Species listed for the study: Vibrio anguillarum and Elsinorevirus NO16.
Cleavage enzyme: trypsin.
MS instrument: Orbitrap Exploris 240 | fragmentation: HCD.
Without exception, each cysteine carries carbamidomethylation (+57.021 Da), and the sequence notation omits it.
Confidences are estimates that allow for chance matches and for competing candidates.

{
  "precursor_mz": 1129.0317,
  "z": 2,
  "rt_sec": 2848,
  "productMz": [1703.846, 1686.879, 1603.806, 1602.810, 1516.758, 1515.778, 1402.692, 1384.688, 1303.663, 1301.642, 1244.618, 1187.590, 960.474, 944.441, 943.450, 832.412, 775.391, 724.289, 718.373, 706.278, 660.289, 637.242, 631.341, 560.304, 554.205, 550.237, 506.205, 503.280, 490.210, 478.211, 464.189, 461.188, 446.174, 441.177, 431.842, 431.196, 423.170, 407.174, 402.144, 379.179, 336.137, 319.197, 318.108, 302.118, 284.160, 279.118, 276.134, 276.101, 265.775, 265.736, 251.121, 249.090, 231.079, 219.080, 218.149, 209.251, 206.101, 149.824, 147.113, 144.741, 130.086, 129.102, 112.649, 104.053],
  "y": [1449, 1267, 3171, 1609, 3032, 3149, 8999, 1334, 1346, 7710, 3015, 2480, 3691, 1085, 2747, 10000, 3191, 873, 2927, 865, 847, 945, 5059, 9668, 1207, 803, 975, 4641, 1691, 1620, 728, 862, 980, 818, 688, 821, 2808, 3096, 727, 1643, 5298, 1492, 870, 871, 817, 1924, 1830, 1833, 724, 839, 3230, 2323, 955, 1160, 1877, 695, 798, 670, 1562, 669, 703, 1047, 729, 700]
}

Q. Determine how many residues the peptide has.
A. 25 amino acid residues.

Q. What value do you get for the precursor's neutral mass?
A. 2256.049 Da, calculated as (m/z − 1.00728) × 2.

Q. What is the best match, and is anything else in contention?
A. MFGAM[+15.9949]TSLTGGGGLQGGSAGPSTAK
ID confidence: 99%
Not ruled out: none found

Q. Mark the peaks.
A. 832.412 is y10 | 560.304 is y6 | 1402.692 is y17 | 1301.642 is y16 | 336.137 is b3 | 631.341 is y7 | 503.280 is y5 | 960.474 is y11 | 251.121 is a2 | 775.391 is y9 | 1515.778 is y18 | 407.174 is b4 | 1244.618 is y15 | 718.373 is y8 | 423.170 is internal FGAM[+15.9949] | 943.450 is y11-NH3 | 1187.590 is y14 | 249.090 is internal M[+15.9949]T | 279.118 is b2 | 218.149 is y2 | 276.101 is internal GAM[+15.9949] | 276.134 is internal FGA | 490.210 is b5-CH4SO | 379.179 is a4 | 1602.810 is y19 | 147.113 is y1 | 319.197 is y3 | 1703.846 is y20 | 1384.688 is y17-H2O | 554.205 is b5 | 219.080 is internal AM[+15.9949] | 129.102 is y1-H2O | 231.079 is internal M[+15.9949]T-H2O | 637.242 is b6-H2O | 724.289 is b7-H2O | 130.086 is y1-NH3 | 104.053 is immonium M